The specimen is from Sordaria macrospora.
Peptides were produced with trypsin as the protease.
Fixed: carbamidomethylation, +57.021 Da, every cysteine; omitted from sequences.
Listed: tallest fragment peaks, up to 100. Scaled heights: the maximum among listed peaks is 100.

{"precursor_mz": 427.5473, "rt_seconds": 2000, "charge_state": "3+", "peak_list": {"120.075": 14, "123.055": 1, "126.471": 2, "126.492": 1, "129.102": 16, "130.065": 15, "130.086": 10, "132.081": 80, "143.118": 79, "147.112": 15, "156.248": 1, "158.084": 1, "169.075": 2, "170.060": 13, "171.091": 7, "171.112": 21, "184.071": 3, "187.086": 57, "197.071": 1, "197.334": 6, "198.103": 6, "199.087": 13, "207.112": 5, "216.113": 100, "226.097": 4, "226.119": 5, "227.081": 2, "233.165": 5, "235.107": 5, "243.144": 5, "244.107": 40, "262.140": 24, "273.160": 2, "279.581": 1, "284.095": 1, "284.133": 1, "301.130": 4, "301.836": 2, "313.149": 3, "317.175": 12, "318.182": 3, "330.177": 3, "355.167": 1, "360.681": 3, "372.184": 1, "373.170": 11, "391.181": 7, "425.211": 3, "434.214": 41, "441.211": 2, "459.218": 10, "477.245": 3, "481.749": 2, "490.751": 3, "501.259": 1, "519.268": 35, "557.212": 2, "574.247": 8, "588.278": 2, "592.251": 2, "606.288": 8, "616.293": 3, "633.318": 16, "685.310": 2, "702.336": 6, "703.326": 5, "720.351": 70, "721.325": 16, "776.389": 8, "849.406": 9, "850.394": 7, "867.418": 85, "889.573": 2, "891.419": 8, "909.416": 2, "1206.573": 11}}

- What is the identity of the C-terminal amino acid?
  Lysine, i.e. K.

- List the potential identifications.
  #1 GWGLFSNKEDK (confident)

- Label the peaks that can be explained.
  147.112 y(1) | 262.140 y(2) | 391.181 y(3) | 633.318 y(5) | 720.351 y(6) | 360.681 y(6)^2+ | 867.418 y(7) | 434.214 y(7)^2+ | 490.751 y(8)^2+ | 244.107 b(2) | 301.130 b(3) | 129.102 y(1)-H2O | 130.086 y(1)-NH3 | 373.170 y(3)-H2O | 187.086 y(3)-H2O^2+ | 616.293 y(5)-NH3 | 702.336 y(6)-H2O | 703.326 y(6)-NH3 | 849.406 y(7)-H2O | 850.394 y(7)-NH3 | 425.211 y(7)-H2O^2+ | 481.749 y(8)-H2O^2+ | 1206.573 y(10)-NH3 | 226.097 b(2)-H2O | 216.113 a(2) | 143.118 int(GL-CO) | 171.112 int(GL) | 207.112 int(FS-CO) | 235.107 int(FS) | 243.144 int(NK) | 318.182 int(GLF) | 330.177 int(SNK) | 372.184 int(NKE) | 459.218 int(SNKE) | 477.245 int(FSNK)

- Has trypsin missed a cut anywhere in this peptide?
  Total missed: 1 (after K8).

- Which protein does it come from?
  Vesicular-fusion protein SEC17 (SMACR_02395, A0A8S8ZJ07), residues 22 to 32.

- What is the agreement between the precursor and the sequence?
  m/z (calc) = 427.5472; error = +0.3 ppm.